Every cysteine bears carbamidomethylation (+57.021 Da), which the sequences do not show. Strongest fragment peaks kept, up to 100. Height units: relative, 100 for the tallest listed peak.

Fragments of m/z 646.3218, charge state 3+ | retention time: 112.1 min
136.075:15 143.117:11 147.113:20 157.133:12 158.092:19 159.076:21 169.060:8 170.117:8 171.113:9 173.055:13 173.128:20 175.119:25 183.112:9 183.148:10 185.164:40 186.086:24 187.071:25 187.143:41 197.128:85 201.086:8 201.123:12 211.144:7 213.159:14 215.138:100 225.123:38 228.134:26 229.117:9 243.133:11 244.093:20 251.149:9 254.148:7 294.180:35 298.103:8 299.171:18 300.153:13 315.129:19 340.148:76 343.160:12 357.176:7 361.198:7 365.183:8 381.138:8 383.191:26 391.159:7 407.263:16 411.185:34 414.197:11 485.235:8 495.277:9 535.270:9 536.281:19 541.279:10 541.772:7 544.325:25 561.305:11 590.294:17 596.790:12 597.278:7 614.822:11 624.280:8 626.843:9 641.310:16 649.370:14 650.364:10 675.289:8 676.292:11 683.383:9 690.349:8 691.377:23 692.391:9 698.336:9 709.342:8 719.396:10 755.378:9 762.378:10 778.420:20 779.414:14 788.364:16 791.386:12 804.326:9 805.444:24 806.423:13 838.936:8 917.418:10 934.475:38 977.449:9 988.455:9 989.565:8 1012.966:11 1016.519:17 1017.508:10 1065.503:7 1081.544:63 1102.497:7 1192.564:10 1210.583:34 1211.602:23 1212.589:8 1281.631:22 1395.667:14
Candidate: EIDALNAEFENFHIFK
Confidence in the match: 0.99
Close rivals: nothing close
Theoretical neutral mass: 1935.9367 Da | Bonds covered: 10 of 15 | Stretches of unproven order: E1-I2, D3-L5, E10-F12
Interpreted peaks: a2 (215.14), b3-H2O (340.15), y8 (1081.54), b2-H2O (225.12), y7 (934.48), y2 (294.18), y9 (1210.58), b4-H2O (411.19), y4 (544.33), y10 (1281.63), y1 (147.11), internal NAE (315.13), internal ALN (299.17), y10²⁺ (641.31), y3 (407.26), y11 (1395.67), internal IDA (300.15), y9-H2O²⁺ (596.79), b2 (243.13), internal DALN (414.20), y8²⁺ (541.28), y9-H2O (1192.56), y11²⁺ (698.34), b7-H2O (709.34), y9-NH3²⁺ (597.28), internal FEN (391.16)

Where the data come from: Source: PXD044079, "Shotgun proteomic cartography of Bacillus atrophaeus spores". Derived from Bacillus atrophaeus ATCC 9372. Sample conditions: strain: ATCC 9372; material: spores; extract: SDS-PAGE single band, trypsin digest. For digestion, trypsin was used. Instrument: Q Exactive HF.